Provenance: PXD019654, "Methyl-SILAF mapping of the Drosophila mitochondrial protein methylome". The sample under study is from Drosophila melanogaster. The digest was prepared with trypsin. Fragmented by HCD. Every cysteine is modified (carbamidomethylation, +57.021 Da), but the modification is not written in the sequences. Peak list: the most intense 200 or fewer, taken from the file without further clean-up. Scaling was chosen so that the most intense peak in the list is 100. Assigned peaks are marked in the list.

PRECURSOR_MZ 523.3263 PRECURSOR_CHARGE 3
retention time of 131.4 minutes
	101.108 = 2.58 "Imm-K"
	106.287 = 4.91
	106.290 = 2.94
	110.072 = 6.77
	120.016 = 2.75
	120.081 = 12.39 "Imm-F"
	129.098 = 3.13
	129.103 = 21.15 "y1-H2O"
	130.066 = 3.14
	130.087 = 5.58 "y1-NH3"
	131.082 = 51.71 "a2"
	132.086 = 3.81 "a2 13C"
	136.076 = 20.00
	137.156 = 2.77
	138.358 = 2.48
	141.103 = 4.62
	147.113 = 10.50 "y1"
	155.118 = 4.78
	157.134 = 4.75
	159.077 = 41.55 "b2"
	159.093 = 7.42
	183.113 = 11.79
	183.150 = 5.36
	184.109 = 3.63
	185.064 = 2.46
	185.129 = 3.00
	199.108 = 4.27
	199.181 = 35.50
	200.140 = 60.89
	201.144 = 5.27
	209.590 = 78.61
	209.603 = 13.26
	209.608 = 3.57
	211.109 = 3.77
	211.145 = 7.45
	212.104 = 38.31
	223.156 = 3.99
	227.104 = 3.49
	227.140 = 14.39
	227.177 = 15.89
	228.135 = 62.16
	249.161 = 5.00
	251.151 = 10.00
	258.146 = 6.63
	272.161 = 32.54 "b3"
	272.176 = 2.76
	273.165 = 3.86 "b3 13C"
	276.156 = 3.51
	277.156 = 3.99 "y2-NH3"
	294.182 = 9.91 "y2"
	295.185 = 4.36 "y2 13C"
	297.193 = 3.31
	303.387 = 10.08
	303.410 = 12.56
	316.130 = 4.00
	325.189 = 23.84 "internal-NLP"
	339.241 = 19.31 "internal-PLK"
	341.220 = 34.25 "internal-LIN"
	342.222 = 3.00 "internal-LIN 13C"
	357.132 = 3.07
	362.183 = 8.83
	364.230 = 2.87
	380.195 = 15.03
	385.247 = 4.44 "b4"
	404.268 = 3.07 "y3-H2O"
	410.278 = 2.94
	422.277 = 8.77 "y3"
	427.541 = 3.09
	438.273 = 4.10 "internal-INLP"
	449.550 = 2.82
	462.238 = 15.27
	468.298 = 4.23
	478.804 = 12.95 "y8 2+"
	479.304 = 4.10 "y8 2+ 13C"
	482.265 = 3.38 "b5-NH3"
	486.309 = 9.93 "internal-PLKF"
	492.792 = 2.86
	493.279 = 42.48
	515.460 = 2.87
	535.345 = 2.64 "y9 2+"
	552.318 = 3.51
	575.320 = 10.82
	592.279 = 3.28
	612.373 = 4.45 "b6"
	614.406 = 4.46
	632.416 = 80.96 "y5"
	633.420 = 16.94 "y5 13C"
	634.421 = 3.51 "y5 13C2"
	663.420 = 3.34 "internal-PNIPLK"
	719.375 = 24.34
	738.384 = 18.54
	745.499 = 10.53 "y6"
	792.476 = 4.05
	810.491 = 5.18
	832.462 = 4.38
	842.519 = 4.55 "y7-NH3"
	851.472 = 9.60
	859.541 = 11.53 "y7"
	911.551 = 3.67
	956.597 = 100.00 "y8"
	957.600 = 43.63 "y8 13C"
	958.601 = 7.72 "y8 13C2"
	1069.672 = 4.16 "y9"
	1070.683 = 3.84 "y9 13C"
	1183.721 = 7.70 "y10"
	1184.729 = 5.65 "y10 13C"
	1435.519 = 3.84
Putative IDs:
* SALINLPNIPLKFK - secure
Mods: none | Monoisotopic mass: 1566.9497 Da | Explained intensity: 48% | Backbone bonds with an ion: 11 of 13 | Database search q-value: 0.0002 | Observed mass: 1566.957 Da | Order taken from the database: S1-A2, P10-L11